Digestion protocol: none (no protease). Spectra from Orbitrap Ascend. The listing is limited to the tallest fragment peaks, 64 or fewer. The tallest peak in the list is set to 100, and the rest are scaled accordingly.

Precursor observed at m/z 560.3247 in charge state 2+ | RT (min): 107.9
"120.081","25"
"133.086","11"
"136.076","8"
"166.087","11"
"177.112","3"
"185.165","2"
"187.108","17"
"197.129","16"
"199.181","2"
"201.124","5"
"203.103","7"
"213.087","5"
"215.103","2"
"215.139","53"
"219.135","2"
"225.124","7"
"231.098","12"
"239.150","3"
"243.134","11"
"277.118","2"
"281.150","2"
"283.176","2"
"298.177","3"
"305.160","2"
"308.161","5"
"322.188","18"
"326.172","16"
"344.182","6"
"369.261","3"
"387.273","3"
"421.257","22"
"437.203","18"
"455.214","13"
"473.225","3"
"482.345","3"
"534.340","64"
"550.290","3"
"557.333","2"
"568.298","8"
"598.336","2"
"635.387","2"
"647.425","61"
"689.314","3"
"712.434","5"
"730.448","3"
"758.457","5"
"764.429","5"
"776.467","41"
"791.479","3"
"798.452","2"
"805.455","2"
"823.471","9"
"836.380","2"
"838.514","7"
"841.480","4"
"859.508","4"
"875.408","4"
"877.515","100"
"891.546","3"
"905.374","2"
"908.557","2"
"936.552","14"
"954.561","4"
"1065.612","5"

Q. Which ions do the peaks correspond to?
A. y1 +F at 166.087; y2 +R at 322.188; y3 +V at 421.257; y4 +L at 534.340; y5 +I at 647.425; y6 +E at 776.467; y7 +T at 877.515; b2 +EL at 243.134; b3 +T at 344.182; b4 +E at 473.225; b8 at 954.561; y2-NH3 at 305.160; y6-H2O at 758.457; y7-H2O at 859.508; b2-H2O at 225.124; b3-H2O at 326.172; b4-H2O at 455.214; b5-H2O at 568.298; b8-H2O at 936.552; a2 at 215.139; internal TE-CO at 203.103; internal TE-H2O at 213.087; internal TE at 231.098; internal LVR at 369.261; internal ILVR at 482.345; imm(F) at 120.081

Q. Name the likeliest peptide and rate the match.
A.
#1 ELTEILVRF [0.99]

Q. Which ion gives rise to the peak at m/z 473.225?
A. m/z 473.225 corresponds to b4, i.e. the first 4 residues (ELTE), charge 1+.